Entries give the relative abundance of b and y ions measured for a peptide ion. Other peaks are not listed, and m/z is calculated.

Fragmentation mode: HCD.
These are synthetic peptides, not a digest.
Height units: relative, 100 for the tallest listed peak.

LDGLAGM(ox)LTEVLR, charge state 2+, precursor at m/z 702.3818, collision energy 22
175.119 18 y1
229.118 9 b2
286.140 39 b3
288.203 16 y2
387.271 13 y3
399.224 31 b4
467.755 1 y8 2+
470.261 31 b5
503.273 11 y9 2+
516.314 16 y4
527.282 4 b6
559.816 11 y10 2+
588.326 49 y11 2+
617.362 28 y5
645.840 15 y12 2+
674.318 10 b7
730.446 24 y6
787.402 10 b8
877.481 13 y7
888.450 6 b9
934.503 100 y8
1005.540 90 y9
1017.492 5 b10
1116.561 7 b11
1118.624 3 y10
1175.645 7 y11
1229.645 6 b12
1290.672 2 y12

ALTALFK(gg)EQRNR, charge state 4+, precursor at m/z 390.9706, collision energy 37
175.119 33 y1
185.128 38 b2
286.176 13 b3
287.164 25 y4 2+
289.162 18 y2
351.686 15 y5 2+
357.213 2 b4
445.263 3 y3
472.755 42 y6 2+
546.289 100 y7 2+
573.322 10 y4
602.831 92 y8 2+
638.349 55 y9 2+
688.873 10 y10 2+
693.878 3 b11 2+
702.364 6 y5
944.502 3 y6

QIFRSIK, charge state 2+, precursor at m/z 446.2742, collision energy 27
147.113 61 y1
242.150 12 b2
260.197 6 y2
316.679 4 b5 2+
325.703 4 y5 2+
347.229 7 y3
373.221 35 b6 2+
382.245 6 y6 2+
503.330 11 y4
632.352 14 b5
650.398 100 y5
745.436 38 b6
763.482 18 y6

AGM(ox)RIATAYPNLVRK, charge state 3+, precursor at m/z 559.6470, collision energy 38
129.066 2 b2
147.113 14 y1
303.214 6 y2
308.665 2 b6 2+
315.208 2 y5 2+
359.189 5 b7 2+
363.735 37 y6 2+
394.708 2 b8 2+
402.282 12 y3
432.202 4 b4
445.266 3 y7 2+
515.366 18 y4
545.286 5 b5
616.324 8 b6
629.409 40 y5
717.371 11 b7
726.462 100 y6
788.408 39 b8
889.525 7 y7
951.472 8 b9
960.562 2 y8

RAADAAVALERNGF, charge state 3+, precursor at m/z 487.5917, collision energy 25
166.086 30 y1
223.108 4 y2
278.646 6 b6 2+
328.180 13 b7 2+
363.698 11 b8 2+
368.193 6 y6 2+
403.711 4 y7 2+
414.210 3 b4
420.240 2 b9 2+
485.247 14 b5
493.252 6 y4
556.284 100 b6
562.812 6 b11 2+
619.834 4 b12 2+
622.294 33 y5
648.344 8 b13 2+
655.352 65 b7
726.389 42 b8
735.378 27 y6
806.416 27 y7
839.473 2 b9
905.484 2 y8

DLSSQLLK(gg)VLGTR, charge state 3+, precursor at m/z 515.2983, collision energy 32
175.119 11 y1
223.640 2 y4 2+
229.118 35 b2
276.167 7 y2
316.150 8 b3
333.188 100 y3
394.243 23 y6 2+
446.272 88 y4
450.785 10 y7 2+
507.327 6 y8 2+
531.241 4 b5
545.341 85 y5
571.356 5 y9 2+
614.872 7 y10 2+
644.325 11 b6
658.388 21 y11 2+
757.409 9 b7
787.478 62 y6
900.562 57 y7
999.547 5 b8
1013.647 33 y8
1098.615 2 b9
1141.705 3 y9

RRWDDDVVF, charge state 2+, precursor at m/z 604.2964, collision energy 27
166.086 7 y1
265.155 6 y2
307.662 25 b4 2+
313.210 2 b2
365.175 36 b5 2+
422.688 100 b6 2+
472.223 29 b7 2+
521.757 53 b8 2+
614.316 6 b4
729.343 3 b5
844.370 2 b6
943.438 3 b7
1042.506 1 b8

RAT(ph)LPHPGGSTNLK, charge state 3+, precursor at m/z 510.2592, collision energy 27
147.113 12 y1
228.146 3 b2
260.197 4 y2
378.681 23 b6 2+
387.211 100 y8 2+
409.160 4 b3
455.741 6 y9 2+
504.267 12 y10 2+
522.244 5 b4
560.809 9 y11 2+
578.269 3 b11 2+
619.341 6 y6
635.290 21 b12 2+
676.362 20 y7
691.832 8 b13 2+
756.355 30 b6
773.415 59 y8
910.474 2 y9

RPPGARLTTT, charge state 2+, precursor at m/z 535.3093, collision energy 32
120.066 9 y1
221.113 13 y2
254.161 5 b2
318.190 21 b6 2+
322.161 2 y3
374.732 4 b7 2+
408.235 5 b4
408.732 13 y8 2+
425.256 8 b8 2+
435.245 2 y4
457.259 52 y9 2+
475.780 24 b9 2+
479.272 6 b5
719.405 5 y7
816.457 34 y8
913.510 100 y9

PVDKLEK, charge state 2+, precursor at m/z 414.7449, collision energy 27
147.113 26 y1
197.128 25 b2
276.155 9 y2
312.155 12 b3
341.692 2 b6 2+
366.219 4 y6 2+
389.239 11 y3
440.250 10 b4
517.334 15 y4
553.334 8 b5
632.361 100 y5
682.377 18 b6
731.430 70 y6